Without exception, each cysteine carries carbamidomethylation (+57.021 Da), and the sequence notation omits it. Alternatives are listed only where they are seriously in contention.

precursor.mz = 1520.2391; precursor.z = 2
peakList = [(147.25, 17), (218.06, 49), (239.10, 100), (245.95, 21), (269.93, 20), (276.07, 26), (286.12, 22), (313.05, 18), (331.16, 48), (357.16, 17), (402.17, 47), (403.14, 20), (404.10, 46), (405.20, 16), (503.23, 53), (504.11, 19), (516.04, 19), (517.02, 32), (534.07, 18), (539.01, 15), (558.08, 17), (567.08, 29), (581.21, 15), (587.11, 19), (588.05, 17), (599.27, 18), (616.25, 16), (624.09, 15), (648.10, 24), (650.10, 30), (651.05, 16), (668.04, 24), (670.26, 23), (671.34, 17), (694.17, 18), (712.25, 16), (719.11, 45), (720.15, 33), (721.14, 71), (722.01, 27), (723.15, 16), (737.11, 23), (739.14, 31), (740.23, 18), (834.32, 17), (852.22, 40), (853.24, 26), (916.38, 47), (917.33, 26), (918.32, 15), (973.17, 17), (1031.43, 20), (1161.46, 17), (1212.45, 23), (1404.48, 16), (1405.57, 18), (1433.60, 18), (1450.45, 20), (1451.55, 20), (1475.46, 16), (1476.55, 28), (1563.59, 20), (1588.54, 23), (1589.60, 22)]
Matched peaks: 218.06: y2, 276.07: b2, 313.05: y3-18, 331.16: y3, 402.17: y4, 404.10: b3, 405.20: b3 M+1, 503.23: y5, 504.11: y5 M+1, 539.01: a4, 567.08: b4, 599.27: y6-17, 616.25: y6, 650.10: b5-18, 668.04: b5, 721.14: b6-18, 722.01: b6-18 M+1, 739.14: b6, 740.23: b6 M+1, 834.32: b7-18, 852.22: b7, 853.24: b7 M+1, 916.38: y9, 917.33: y9 M+1, 973.17: y18^2, 1031.43: y10, 1404.48: y13, 1405.57: y13 M+1, 1433.60: b12-17, 1450.45: b12, 1451.55: b12 M+1, 1475.46: y14, 1563.59: b13, 1588.54: y15, 1589.60: y15 M+1
Assignment: DCQYTALLEDKILAEDEDGNEITALAK at M+1
P(correct): 0.75
Precursor neutral mass: 3038.464 Da (M+1 peak)

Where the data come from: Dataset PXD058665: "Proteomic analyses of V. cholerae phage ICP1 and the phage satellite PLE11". Species listed for the study: Vibrio cholerae O1 biovar El Tor str. N16961 and Vibrio phage ICP1_2006_E. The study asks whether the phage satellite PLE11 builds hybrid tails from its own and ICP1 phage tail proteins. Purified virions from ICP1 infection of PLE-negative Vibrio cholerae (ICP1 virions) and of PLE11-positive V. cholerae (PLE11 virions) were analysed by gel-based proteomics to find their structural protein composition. The sample: strain: ICP1_2006_Dha_E deltaCRISPR deltacas2-3; material: purified ICP1 virions; genotype: PLE-negative host; treatment: infection with ICP1_2006_Dha_E deltaCRISPR deltacas2-3 at MOI 2.5. Digestion enzyme: trypsin. Fragment spectra were generated by HCD and measured on Orbitrap Fusion Lumos. Fragments were measured at unit resolution, so match them within 0.5 m/z.